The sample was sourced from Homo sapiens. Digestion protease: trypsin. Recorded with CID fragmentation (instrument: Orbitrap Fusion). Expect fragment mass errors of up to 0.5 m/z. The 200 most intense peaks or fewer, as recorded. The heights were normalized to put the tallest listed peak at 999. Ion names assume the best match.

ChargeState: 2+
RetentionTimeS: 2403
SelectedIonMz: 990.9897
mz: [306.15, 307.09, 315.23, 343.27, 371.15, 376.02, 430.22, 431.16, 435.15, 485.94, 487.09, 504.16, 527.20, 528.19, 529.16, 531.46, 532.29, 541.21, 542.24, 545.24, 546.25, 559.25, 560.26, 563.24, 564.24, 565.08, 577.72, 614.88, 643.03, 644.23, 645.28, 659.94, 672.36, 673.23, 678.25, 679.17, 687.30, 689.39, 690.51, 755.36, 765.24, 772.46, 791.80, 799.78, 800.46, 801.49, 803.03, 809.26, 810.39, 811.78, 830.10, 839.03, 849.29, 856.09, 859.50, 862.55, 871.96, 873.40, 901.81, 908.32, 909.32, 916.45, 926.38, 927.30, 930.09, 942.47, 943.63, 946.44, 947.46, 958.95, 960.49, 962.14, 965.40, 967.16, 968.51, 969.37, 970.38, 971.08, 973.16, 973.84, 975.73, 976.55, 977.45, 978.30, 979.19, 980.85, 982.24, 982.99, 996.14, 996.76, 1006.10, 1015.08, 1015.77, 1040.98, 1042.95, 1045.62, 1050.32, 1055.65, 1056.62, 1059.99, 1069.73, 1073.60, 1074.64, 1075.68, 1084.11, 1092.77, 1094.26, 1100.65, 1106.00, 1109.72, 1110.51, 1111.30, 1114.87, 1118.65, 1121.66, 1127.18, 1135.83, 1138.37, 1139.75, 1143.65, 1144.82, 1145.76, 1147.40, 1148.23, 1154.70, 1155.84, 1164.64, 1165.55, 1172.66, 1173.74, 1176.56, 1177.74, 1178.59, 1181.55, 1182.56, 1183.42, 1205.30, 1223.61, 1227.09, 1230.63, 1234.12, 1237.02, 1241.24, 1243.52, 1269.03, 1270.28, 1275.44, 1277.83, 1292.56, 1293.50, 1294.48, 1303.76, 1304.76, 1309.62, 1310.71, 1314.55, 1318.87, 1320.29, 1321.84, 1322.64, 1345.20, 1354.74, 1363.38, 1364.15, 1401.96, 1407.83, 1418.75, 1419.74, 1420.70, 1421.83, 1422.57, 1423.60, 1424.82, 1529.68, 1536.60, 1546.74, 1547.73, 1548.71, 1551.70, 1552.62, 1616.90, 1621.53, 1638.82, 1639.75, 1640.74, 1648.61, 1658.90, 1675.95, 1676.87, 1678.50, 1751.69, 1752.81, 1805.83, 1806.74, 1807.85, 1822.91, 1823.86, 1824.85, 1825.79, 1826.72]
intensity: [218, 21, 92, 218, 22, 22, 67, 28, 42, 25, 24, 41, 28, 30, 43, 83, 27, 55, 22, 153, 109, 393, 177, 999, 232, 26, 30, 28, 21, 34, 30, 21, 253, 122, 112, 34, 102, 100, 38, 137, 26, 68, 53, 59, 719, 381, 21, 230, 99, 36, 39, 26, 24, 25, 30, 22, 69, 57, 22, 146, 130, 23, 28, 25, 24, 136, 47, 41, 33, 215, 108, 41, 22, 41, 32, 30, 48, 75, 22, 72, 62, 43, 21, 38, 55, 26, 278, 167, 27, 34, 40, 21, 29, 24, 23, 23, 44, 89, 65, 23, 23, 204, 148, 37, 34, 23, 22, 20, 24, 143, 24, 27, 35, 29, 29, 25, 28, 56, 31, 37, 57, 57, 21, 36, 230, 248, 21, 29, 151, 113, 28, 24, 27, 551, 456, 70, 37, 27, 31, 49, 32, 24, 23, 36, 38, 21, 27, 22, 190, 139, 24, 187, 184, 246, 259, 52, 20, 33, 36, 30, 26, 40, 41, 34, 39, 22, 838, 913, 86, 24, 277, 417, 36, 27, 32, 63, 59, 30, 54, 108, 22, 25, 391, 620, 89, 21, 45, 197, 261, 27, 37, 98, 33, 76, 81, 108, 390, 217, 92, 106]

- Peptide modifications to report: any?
  Yes, this peptide has a TMT 6/10/11-plex tag on the N-terminus.

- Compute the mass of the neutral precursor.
  Multiplying (m/z − 1.00728) by 2 gives a neutral mass of 1979.965 Da.

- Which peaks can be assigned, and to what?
  306.15: y(2) +MR | 435.15: y(3) +E | 563.24: y(4) +Q | 678.25: y(5) +D | 809.26: y(6) +M | 908.32: y(7) +V | 1181.55: y(9) +WS | 1309.62: y(10) +Q | 1422.57: y(11) +L | 1551.70: y(12) +E | 1638.82: y(13) +S | 343.27: b(1) +(tmt)-I | 430.22: b(2) +S | 559.25: b(3) +E | 672.36: b(4) +L | 800.46: b(5) +Q | 1073.60: b(7) +WS | 1172.66: b(8) +V | 1303.76: b(9) +M | 1418.75: b(10) +D | 1546.74: b(11) +Q | 1675.95: b(12) +E | 1806.74: b(13) +M | 545.24: y(4)-H2O | 1292.56: y(10)-NH3 | 541.21: b(3)-H2O | 968.51: b(6)-H2O | 1055.65: b(7)-H2O | 1154.70: b(8)-H2O | 315.23: a(1) | 531.46: a(3) | 772.46: a(5) | 982.24: parent-H2O++ | 542.24: b(3)-H2O M+1 | 560.26: b(3) M+1 | 564.24: y(4) M+1 | 673.23: b(4) M+1 | 679.17: y(5) M+1 | 801.49: b(5) M+1 | 810.39: y(6) M+1 | 1074.64: b(7) M+1 | 1173.74: b(8) M+1 | 1182.56: y(9) M+1 | 1293.50: y(10)-NH3 M+1 | 1304.76: b(9) M+1 | 1419.74: b(10) M+1 | 1547.73: b(11) M+1 | 1807.85: b(13) M+1

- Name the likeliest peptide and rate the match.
  * (tmt)-ISELQWSVMDQEMR (99%)